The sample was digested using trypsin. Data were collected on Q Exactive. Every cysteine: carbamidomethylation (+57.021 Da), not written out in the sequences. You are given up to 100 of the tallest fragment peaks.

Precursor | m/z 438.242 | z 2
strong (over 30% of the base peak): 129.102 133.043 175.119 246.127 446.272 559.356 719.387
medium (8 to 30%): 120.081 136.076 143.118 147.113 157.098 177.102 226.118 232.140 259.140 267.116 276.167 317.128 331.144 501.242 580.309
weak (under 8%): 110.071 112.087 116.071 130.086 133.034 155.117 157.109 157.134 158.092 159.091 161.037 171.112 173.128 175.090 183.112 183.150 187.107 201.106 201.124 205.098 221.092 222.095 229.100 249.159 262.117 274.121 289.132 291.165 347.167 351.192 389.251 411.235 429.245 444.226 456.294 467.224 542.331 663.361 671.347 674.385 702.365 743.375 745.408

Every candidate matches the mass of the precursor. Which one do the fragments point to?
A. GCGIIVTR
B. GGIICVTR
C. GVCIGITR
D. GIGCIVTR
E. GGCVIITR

Candidate C: GVCIGITR.

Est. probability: 0.99
Identified fragments: 112.087 -> Imm-R-NH3; 129.102 -> a2; 133.043 -> Imm-C(cam); 143.118 -> int. IG-CO; 157.098 -> b2; 157.109 -> y1-H2O; 158.092 -> y1-NH3; 171.112 -> int. IG; 175.119 -> y1; 246.127 -> int. CI-CO; 259.140 -> y2-NH3; 274.121 -> int. CI; 276.167 -> y2; 289.132 -> a3; 317.128 -> b3; 331.144 -> int. CIG; 351.192 -> y6-H2O++; 389.251 -> y3; 444.226 -> int. CIGI; 446.272 -> y4; 542.331 -> y5-NH3; 559.356 -> y5; 702.365 -> y6-NH3; 719.387 -> y6